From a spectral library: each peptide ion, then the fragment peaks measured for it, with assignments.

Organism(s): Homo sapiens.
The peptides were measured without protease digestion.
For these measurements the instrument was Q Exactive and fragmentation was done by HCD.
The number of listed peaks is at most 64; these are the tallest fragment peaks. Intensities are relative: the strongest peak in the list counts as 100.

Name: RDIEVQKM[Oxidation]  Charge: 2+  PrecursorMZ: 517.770
72.082|51 [Imm-V] 74.061|10 75.027|5 84.045|11 [Imm-E-H2O] 84.081|22 [Imm-K-NH3] 86.097|9 [Imm-L/I] 101.071|19 [Imm-Q] 102.055|8 [Imm-E] 104.071|10 118.087|9
122.081|5 129.102|100 166.053|50 [y1] 173.092|6 189.087|8 201.087|5 201.123|32 207.097|7 217.082|5 219.133|5
229.118|20 230.150|9 [y2-CH4SO] 239.150|10 240.134|28 272.136|7 [b2] 294.148|30 [y2] 326.113|7 394.692|7 401.178|4 403.181|6
404.196|4 [y3-H2O] 405.181|5 [y3-NH3] 414.209|11 422.208|5 [y3] 425.178|8 433.254|24 444.253|4 476.768|4 477.259|16 485.770|66 [precursor-CH4SO²⁺]
499.750|4 500.255|5 508.278|5 508.763|11 [precursor-H2O²⁺] 509.257|22 [precursor-NH3²⁺] 514.263|31 [b4] 563.301|5 585.337|10 [a5] 610.332|7 613.330|45 [b5]
621.304|11 678.329|9 709.398|5 713.397|12 [a6] 724.365|5 [b6-NH3] 741.388|92 [b6] 758.424|6 788.374|5 789.363|13 806.390|9
869.484|40 [b7] 917.414|4 930.485|4 935.427|5
Match confidence: confident

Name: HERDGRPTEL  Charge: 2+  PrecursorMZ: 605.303
84.081|10 86.097|10 [Imm-L/I] 104.071|18 110.072|100 [Imm-H] 122.081|9 129.102|15 138.066|7 147.101|7 151.324|7 171.112|9 [PT-CO internal]
189.087|6 191.102|6 199.108|19 [PT internal] 235.119|7 239.114|9 [a2] 243.134|3 [y2-H2O] 249.098|7 [b2-H2O] 267.108|31 [b2] 288.155|62 376.187|13 [b6²⁺]
407.204|9 423.211|3 [b3] 425.214|8 459.244|10 [y4] 460.707|6 461.205|9 472.252|23 [y8²⁺] 485.359|8 486.361|10 531.241|10 [b9-NH3²⁺]
536.772|6 [y9²⁺] 537.256|5 538.238|42 [b4] 539.751|23 [b9²⁺] 548.759|99 560.257|8 563.773|6 572.280|7 572.783|33 583.290|14
586.832|11 587.285|8 587.779|18 595.778|21 596.292|31 [precursor-H2O²⁺] 596.789|76 [precursor-NH3²⁺] 622.843|24 627.290|5 656.289|3 672.368|39 [y6]
676.811|6 720.350|6 751.362|7 [b6] 783.345|10 784.347|17 787.392|8 [y7] 788.353|7 856.411|6 857.405|9 878.439|7
893.411|9 920.401|9 921.407|26 1055.509|6 [y9-NH3]
Match confidence: confident

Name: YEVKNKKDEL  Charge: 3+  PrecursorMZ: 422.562
90.055|3 91.055|3 102.055|7 [Imm-E] 104.071|12 110.072|5 118.086|4 119.049|5 120.081|3 122.081|17 129.102|36
132.102|14 [y1] 136.076|100 [Imm-Y] 141.066|3 147.044|3 159.076|5 161.092|11 173.092|3 187.071|3 201.124|5 [EV-CO internal] 202.086|3
228.170|3 [VK internal] 229.119|2 [EV internal] 231.123|5 243.133|6 [y2-H2O] 245.076|3 [DE internal] 265.118|24 [a2] 283.156|2 293.113|14 [b2] 387.161|4 401.550|5
404.146|3 404.229|4 405.173|5 407.227|9 412.730|4 413.762|7 416.558|3 [precursor-H2O³⁺] 416.888|9 [precursor-NH3³⁺] 437.754|10 [y7²⁺] 464.285|4
477.259|5 486.262|7 487.288|38 [y8²⁺] 495.267|3 503.274|3 [b8²⁺] 504.267|4 [y4] 533.799|3 534.294|5 542.804|31 [y9-H2O²⁺] 551.809|25 [y9²⁺]
559.281|3 [b9-NH3²⁺] 567.251|5 567.794|5 [b9²⁺] 576.798|10 585.261|8 612.384|3 632.361|3 [y5] 639.358|8 656.336|7 684.331|19
746.404|8 [y6] 755.369|3 842.471|3 874.500|4 [y7]
Match confidence: confident